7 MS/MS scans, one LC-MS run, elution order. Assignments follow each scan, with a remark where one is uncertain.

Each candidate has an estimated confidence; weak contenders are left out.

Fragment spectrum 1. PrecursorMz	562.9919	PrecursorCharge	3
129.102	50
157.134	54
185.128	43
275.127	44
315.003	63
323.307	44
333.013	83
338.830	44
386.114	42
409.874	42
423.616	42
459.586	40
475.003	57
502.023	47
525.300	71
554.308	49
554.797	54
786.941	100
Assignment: LAPDKLKSTESELKK (very low)
Assignments: 129.102 y1-H2O, 157.134 a2, 185.128 b2, 525.300 b5

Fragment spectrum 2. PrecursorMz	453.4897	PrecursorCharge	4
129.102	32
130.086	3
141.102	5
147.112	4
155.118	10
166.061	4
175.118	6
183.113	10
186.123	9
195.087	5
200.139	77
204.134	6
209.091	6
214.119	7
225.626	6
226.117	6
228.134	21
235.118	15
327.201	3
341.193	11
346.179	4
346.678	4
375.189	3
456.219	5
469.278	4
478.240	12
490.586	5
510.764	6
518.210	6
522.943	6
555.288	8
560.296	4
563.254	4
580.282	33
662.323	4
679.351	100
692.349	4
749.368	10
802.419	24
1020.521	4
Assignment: none found
Seems to contain ions of: DKPHVNVGTIGHVDHGK [z=4] - 147.112 y1, 204.134 y2, 341.193 y3, 456.219 y4, 478.240 b4, 555.288 y5, 692.349 y6, 749.368 y7, 1020.521 y10

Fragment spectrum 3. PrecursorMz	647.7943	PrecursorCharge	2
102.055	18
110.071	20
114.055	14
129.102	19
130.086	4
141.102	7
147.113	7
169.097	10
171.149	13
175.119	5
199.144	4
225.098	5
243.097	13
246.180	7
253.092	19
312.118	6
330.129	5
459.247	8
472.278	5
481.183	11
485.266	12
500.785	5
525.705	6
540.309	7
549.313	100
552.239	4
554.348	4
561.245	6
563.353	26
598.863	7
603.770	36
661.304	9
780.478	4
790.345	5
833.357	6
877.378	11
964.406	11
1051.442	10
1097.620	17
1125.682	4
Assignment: no reliable match

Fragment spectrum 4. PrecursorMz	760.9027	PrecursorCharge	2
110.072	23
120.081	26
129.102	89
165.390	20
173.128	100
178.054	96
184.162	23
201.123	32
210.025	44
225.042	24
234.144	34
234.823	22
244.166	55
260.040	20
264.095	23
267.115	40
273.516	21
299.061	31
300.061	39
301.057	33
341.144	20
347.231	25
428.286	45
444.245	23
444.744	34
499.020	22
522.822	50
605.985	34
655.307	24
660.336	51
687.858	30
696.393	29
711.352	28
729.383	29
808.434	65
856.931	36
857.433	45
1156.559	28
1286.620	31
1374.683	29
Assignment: no confident match

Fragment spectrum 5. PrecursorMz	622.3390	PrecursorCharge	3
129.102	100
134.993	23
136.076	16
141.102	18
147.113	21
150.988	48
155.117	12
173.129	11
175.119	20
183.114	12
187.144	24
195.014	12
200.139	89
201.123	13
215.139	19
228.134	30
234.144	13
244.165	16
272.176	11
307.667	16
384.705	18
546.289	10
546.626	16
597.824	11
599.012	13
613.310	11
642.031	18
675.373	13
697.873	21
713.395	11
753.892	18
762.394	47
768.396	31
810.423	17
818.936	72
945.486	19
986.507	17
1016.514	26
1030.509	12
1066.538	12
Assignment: no confident match

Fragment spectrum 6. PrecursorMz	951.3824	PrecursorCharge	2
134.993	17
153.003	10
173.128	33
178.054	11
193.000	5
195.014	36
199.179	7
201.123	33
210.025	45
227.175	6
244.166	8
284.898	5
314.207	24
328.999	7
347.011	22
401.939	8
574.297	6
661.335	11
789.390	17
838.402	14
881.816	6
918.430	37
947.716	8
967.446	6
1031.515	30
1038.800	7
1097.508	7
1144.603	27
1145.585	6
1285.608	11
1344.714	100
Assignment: none found

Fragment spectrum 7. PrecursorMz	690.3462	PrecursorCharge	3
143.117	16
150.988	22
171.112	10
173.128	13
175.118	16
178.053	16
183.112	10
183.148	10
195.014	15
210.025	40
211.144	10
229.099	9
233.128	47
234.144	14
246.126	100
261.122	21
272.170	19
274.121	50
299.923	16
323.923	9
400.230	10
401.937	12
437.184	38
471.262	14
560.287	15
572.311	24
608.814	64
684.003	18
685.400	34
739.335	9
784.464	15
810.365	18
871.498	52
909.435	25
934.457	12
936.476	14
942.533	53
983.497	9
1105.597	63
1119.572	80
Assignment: unassigned
Seems to contain ions of: C[+57.0215]LYASVLTAQPR [z=2] - 175.118 y1, 272.170 y2, 274.121 b2, 400.230 y3, 437.184 b3, 572.311 y5, 685.400 y6, 784.464 y7, 871.498 y8, 942.533 y9, 1105.597 y10

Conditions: Organisms in this study: Homo sapiens and Mus musculus. Proteins were proteolysed with trypsin. Which instrument? Q Exactive.